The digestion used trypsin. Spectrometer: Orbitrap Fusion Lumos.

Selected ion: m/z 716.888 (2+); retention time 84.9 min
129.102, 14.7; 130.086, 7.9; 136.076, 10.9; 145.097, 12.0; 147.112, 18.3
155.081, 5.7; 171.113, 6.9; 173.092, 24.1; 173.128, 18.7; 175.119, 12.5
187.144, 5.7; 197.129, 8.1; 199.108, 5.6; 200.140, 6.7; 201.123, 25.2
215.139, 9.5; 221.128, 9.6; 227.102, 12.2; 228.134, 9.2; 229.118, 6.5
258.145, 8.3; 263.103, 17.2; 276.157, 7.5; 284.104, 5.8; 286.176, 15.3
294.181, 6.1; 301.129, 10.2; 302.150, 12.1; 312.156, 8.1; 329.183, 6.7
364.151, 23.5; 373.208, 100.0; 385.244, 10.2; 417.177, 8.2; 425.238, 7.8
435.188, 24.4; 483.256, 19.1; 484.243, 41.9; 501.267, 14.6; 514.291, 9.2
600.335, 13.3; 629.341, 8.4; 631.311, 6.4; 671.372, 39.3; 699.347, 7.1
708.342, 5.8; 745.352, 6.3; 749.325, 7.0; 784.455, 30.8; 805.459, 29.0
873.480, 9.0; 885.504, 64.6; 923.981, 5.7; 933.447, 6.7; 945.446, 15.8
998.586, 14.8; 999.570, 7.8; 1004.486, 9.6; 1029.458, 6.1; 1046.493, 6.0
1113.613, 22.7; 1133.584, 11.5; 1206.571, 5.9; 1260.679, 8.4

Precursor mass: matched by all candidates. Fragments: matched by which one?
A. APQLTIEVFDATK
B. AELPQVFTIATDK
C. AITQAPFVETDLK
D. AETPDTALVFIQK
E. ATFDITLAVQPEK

It is E, ATFDITLAVQPEK. Looking at matched b and y ions, we get 2 for A, 2 for B, 2 for C, 1 for D and 13 for E.

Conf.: 99%
Labelled peaks: 373.208 is y3 | 885.504 is y8 | 484.243 is y4-NH3 | 671.372 is y6 | 784.455 is y7 | 201.123 is DI-CO internal | 435.188 is b4 | 173.092 is b2 | 364.151 is TFD internal | 1113.613 is y10 | 483.256 is y4-H2O | 147.112 is y1 | 263.103 is FD internal | 286.176 is TLA internal | 998.586 is y9 | 129.102 is y1-H2O | 501.267 is y4 | 600.335 is y5 | 227.102 is PE internal | 302.150 is b3-H2O | 145.097 is a2 | 385.244 is TLAV internal | 215.139 is IT internal | 228.134 is VQ internal | 1260.679 is y11 | 258.145 is y2-H2O | 417.177 is b4-H2O | 197.129 is IT-H2O internal | 130.086 is y1-NH3 | 276.157 is y2 | 171.113 is AV internal | 200.140 is VQ-CO internal | 229.118 is DI internal | 631.311 is b6-H2O | 187.144 is IT-CO internal | 155.081 is b2-H2O | 199.108 is PE-CO internal